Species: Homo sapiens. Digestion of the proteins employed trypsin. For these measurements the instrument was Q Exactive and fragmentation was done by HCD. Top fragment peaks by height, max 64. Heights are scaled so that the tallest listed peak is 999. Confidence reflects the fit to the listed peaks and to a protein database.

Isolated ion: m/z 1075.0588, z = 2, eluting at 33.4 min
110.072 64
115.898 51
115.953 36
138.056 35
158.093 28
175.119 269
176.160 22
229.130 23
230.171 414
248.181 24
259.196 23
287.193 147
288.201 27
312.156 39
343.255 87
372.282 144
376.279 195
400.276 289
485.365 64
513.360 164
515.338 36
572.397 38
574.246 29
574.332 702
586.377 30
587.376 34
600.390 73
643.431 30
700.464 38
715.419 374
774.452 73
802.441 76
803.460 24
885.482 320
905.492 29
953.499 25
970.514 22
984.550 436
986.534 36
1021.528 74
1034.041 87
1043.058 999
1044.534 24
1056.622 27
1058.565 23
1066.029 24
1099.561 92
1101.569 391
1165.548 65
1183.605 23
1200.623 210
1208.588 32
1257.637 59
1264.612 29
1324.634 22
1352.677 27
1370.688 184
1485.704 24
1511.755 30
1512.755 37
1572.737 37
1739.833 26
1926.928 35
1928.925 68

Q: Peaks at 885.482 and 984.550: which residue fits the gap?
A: The distance between the peaks is 99.068, which fits the residue mass of valine (V), 99.068.

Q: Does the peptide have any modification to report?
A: Modified: yes (a TMT 6/10/11-plex tag on the N-terminus and oxidation on M7).

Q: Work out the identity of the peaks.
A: 158.093 y1-NH3, 175.119 y1, 229.130 y2-NH3, 230.171 cleaved tag, 259.196 a1, 287.193 b1, 312.156 int DVP, 372.282 a2, 400.276 b2, 485.365 a3, 513.360 b3, 572.397 a4, 574.332 y6, 600.390 b4, 715.419 b5, 885.482 y9, 984.550 y10, 986.534 b8-CH4SO, 1043.058 prec-CH4SO 2+, 1101.569 b9-CH4SO, 1183.605 y12-NH3, 1200.623 y12, 1370.688 y14-CH4SO

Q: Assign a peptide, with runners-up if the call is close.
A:
- [+229.1629]-GLLSDSM[+15.9949]TDVPVDTGVAAR - near certain

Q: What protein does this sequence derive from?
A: Tumor protein D54 (TPD52L2, O43399), residues 16 to 34.

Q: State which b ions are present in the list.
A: b1, b2, b3, b4 and b5.